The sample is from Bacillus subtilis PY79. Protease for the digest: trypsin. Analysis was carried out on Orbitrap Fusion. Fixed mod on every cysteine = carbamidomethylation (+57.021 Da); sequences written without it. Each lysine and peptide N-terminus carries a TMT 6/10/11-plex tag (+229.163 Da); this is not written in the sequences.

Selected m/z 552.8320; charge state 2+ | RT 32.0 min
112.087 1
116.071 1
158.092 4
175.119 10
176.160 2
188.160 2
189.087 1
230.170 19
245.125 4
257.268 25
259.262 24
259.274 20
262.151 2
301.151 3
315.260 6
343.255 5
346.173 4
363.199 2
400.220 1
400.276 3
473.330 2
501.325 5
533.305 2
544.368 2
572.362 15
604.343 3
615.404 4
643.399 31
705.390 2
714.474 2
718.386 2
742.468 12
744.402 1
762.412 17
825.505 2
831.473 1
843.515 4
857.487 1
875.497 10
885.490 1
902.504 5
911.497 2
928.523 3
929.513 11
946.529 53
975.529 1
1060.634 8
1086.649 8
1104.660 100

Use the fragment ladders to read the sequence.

The precursor, m/z 552.8320 with charge state 2+, has neutral mass 1103.649 Da.

Reading from the C-terminal end, the y series starts at water plus a proton (19.018):
y1 175.119: +156.101 = R
y2 262.151: +87.032 = S
y3 363.199: +101.048 = T
y5 533.305: +170.106 = possibly A + V, or G + L/I (order not shown)
y6 604.343: +71.038 = A
y7 705.390: +101.047 = T
y8 762.412: +57.022 = G
Beyond the last y ion, up to the whole peptide (MH+): 342.24 = L/I with the terminal +229.16

b series, N-terminal residue first, counted from a proton (1.007):
b1 343.255: +342.248 = L/I with the terminal +229.16
b2 400.276: +57.021 = G
b3 501.325: +101.049 = T
b4 572.362: +71.037 = A
b5 643.399: +71.037 = A
b6 742.468: +99.069 = V
b7 843.515: +101.047 = T
What is left from the last b ion to MH+ less water: 243.13 = possibly R + S (order not shown)

Record: peptide LGTAAVTSR, matched; mass 1103.650 Da, calculated. Telling L from I takes more than these masses.

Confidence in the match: 99%
Assignments: immonium R-NH3 112.087 | y1-NH3+ 158.092 | y1+ 175.119 | intact tag 230.170 | y2-NH3+ 245.125 | y2+ 262.151 | internal GTAA 301.151 | a1+ 315.260 | b1+ 343.255 | y3-NH3+ 346.173 | y3+ 363.199 | b2+ 400.276 | a3+ 473.330 | b3+ 501.325 | y5+ 533.305 | a4+ 544.368 | b4+ 572.362 | y6+ 604.343 | a5+ 615.404 | b5+ 643.399 | y7+ 705.390 | a6+ 714.474 | b6+ 742.468 | y8-H2O+ 744.402 | y8+ 762.412 | b7-H2O+ 825.505 | b7+ 843.515 | p+ 1104.660